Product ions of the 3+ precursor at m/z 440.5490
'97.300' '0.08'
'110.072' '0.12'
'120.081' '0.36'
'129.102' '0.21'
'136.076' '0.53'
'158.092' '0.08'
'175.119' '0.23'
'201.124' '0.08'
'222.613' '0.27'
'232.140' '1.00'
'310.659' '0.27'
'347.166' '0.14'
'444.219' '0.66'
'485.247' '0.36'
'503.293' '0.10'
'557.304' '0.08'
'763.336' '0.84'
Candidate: VRDNYDLPDGR
Confidence: confident, 99%
Mods: none; Formula: C55H86N18O20; Calculated mass: 1318.6266 Da; Intensity explained: 84%; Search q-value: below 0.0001; Protein match: Putative phosphoribosylaminoimidazole-succinocarboxamide synthase 2 (purC2, Q9A3G2); Protein's organism: Caulobacter vibrioides; Observed mass: 1318.625 Da; Residues whose order the peaks leave open: V1-N4, Y5-D6
Labelled peaks:
  175.119 y1 +R
  232.140 y2 +G
  347.166 y3 +D
  444.219 y4 +P
  222.613 y4++
  557.304 y5 +L
  485.247 b4
  763.336 b6 +YD
  158.092 y1-NH3
  120.081 b2-NH3++
  136.076 immonium Y

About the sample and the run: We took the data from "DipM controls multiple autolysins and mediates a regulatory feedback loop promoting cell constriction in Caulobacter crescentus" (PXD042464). Species of origin: Caulobacter vibrioides. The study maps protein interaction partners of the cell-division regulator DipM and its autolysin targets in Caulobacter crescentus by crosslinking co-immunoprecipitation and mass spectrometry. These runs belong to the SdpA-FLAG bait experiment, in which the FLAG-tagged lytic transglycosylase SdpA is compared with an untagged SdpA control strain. The sample: strain: NA1000 derivative; material: cells; extract: anti-FLAG co-immunoprecipitation after formaldehyde crosslinking. Digested with trypsin. Note that the data were acquired on Q Exactive Plus with HCD fragmentation.